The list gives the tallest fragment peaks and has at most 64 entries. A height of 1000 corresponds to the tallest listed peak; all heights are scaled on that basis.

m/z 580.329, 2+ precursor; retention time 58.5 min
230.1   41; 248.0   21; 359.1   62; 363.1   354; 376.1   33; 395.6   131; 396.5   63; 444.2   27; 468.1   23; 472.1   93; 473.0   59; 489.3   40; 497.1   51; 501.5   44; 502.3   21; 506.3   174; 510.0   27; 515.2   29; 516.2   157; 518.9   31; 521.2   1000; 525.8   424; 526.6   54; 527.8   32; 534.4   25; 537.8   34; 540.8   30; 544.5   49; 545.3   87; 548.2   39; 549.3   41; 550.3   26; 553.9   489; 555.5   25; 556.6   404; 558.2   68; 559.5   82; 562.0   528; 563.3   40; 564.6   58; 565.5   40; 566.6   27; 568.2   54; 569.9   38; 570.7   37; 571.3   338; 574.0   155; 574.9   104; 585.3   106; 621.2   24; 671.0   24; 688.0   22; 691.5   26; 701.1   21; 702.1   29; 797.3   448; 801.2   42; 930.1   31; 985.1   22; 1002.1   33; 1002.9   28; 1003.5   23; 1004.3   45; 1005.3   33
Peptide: (+229.16)-ELLPDTSR
Posterior probability: 90%
Mods: a TMT 6/10/11-plex tag on the N-terminus; Molecular formula: C47[13C]4H87N12[15N]O17; Intensity explained: 22%; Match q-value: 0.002; Residues the ladder does not order: P4-D5, T6-R8
Identified fragments:
mz,ion
359.1,b1
363.1,y3
444.2,a2
472.1,b2
558.2,y5-NH3
571.3,prec-H2O 2+
585.3,b3
797.3,b5

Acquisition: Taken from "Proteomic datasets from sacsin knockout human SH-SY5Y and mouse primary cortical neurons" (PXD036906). Sample from Mus musculus. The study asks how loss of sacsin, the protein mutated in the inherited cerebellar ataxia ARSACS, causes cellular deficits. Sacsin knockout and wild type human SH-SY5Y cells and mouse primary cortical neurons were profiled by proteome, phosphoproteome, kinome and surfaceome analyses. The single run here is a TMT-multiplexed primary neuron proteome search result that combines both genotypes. Proteolysis was carried out with trypsin. Fragmentation | CID. Fragment m/z values are accurate only to about 0.5.